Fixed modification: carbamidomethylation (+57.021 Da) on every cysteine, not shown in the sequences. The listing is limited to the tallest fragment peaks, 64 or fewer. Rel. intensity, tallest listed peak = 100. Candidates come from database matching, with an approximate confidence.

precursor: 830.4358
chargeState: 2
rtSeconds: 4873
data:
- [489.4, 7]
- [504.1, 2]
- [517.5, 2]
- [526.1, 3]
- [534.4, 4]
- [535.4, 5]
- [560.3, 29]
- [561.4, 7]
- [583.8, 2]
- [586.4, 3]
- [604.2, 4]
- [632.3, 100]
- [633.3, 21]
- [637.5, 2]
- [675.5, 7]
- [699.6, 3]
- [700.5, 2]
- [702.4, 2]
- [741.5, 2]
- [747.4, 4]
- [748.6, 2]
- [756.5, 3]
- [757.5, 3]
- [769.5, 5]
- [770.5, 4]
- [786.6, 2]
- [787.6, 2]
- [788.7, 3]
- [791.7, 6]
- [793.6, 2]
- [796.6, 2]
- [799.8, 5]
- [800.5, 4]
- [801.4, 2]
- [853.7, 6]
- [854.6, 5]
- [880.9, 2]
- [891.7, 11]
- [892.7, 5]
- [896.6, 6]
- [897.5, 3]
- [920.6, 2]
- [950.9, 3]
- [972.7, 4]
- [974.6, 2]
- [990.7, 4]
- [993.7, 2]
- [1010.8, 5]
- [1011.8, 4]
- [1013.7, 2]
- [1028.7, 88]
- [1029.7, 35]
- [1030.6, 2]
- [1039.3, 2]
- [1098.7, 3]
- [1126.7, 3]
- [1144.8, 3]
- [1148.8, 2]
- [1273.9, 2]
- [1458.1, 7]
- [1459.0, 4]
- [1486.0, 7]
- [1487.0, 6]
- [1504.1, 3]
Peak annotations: 534.4 [y(4)+]; 891.7 [y(7)+]; 1028.7 [y(8)+]; 632.3 [b(5)+]; 769.5 [b(6)+]; 1013.7 [b(8)+]; 1126.7 [b(9)+]; 1486.0 [b(12)+]; 517.5 [y(4)-NH3+]; 1148.8 [y(9)-NH3+]; 1098.7 [a(9)+]; 633.3 [b(5)+ isotope]; 892.7 [y(7)+ isotope]; 1029.7 [y(8)+ isotope]; 1487.0 [b(12)+ isotope]
Proposed sequence: LFYADHPFIFLVR and a sodium ion in place of a proton (+21.982 Da), position not fixed by the fragments
Confidence: 90%

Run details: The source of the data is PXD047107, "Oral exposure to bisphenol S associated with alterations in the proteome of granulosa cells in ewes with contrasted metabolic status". The sample comes from Ovis aries. Sample details: strain: Ile-de-France; material: granulosa cells from preovulatory follicles; fraction: gel band 3. The sample was digested using trypsin. Tandem mass spectra were obtained on LTQ Orbitrap Velos. Fragment m/z values are accurate only to about 0.5.